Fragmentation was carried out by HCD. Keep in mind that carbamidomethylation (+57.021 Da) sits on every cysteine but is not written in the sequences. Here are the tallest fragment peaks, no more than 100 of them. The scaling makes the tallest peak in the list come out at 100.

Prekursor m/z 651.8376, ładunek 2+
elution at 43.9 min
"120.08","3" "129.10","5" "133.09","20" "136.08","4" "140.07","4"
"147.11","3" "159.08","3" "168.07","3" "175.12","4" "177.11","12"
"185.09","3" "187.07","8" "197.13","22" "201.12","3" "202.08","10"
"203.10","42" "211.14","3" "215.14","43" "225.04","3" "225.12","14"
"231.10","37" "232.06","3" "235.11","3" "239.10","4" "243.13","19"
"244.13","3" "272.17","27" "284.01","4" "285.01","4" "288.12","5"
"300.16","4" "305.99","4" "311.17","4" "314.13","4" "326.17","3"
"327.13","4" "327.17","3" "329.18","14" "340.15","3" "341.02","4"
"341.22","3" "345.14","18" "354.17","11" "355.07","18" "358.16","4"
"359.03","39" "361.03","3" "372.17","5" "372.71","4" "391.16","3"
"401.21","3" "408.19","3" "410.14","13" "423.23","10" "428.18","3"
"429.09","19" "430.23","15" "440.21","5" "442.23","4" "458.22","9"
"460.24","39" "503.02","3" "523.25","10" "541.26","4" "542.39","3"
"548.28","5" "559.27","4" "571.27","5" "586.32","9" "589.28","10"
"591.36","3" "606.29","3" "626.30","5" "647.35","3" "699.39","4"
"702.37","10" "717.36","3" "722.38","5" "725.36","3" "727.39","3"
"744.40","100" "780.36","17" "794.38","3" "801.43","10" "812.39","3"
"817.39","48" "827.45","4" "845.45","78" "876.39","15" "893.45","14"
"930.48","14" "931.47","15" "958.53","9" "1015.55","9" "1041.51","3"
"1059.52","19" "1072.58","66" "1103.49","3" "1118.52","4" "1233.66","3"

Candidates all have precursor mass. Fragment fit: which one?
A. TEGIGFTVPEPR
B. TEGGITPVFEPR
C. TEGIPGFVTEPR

Candidate B.

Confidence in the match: 0.99
Peak annotations:
120.08,F immonium
159.08,int(EG-CO)
175.12,y1
187.07,int(EG)
197.13,int(PV)
203.10,a2
215.14,int(IT)
231.10,b2
272.17,y2
288.12,b3
327.13,b4-H2O
329.18,int(GGIT)
345.14,b4
372.71,y6++
423.23,y7++
430.23,a5
440.21,b5-H2O
458.22,b5
541.26,b6-H2O
548.28,y4
559.27,b6
647.35,y5
744.40,y6
845.45,y7
958.53,y8
1015.55,y9
1072.58,y10